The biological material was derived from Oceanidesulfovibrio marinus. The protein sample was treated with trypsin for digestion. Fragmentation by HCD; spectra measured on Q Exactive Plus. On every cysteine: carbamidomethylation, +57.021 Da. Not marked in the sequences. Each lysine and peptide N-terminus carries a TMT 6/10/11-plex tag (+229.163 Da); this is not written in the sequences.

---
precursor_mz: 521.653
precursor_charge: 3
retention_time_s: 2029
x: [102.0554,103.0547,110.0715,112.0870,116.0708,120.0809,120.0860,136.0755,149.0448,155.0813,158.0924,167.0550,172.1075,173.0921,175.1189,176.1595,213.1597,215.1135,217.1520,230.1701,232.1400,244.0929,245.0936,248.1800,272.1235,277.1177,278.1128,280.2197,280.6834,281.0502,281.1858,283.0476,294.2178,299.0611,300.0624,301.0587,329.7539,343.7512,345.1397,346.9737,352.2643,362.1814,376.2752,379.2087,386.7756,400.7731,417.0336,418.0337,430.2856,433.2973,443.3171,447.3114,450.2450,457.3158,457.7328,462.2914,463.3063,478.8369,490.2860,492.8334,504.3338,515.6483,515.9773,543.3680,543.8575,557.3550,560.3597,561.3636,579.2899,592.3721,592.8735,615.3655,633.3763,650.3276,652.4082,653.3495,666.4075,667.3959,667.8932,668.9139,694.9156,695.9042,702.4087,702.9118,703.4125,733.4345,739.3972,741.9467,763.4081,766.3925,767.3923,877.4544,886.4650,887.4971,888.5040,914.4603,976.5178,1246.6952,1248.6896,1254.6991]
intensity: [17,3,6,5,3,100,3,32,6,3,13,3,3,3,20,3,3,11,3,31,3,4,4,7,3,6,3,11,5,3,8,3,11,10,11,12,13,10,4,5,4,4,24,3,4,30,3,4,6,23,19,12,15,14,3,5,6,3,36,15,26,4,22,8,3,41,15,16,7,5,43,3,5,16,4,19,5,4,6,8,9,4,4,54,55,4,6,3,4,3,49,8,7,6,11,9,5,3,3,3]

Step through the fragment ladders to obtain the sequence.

For precursor m/z 521.653 and charge 3+: neutral mass 1561.937 Da.

The y-ion series, read from the C-terminus, with a start of 19.018 (water plus a proton):
y1 175.1189: +156.1011 = R
y2 232.1400: +57.0211 = G
y3 379.2087: +147.0687 = F
y4 450.2450: +71.0363 = A
y5 579.2899: +129.0449 = E
y6 650.3276: +71.0377 = A
y7 763.4081: +113.0805 = L/I
y8 877.4544: +114.0463 = N
y9 976.5178: +99.0634 = V
From the last y ion up to MH+: 586.43 = K(+229.16) with the terminal +229.16

This spectrum was matched to KVNLAEAFGR, which has a computed mass of 1561.935 Da. The masses do not tell L from I, so that choice is not read from the ladders.

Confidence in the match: very high, 99%
Assignments:
102.0554	immonium E
112.0870	immonium R-17
120.0809	immonium F
158.0924	y1-17
175.1189	y1
215.1135	y2-17
230.1701	whole tag
232.1400	y2
272.1235	internal-AEA
294.2178	b1^2+
343.7512	b2^2+
362.1814	y3-17
379.2087	y3
400.7731	b3^2+
450.2450	y4
457.3158	b4^2+
492.8334	b5^2+
515.6483	prec-18^3+
515.9773	prec-17^3+
557.3550	b6^2+
579.2899	y5
592.8735	b7^2+
650.3276	y6
666.4075	b8^2+
694.9156	b9^2+
763.4081	y7
877.4544	y8
976.5178	y9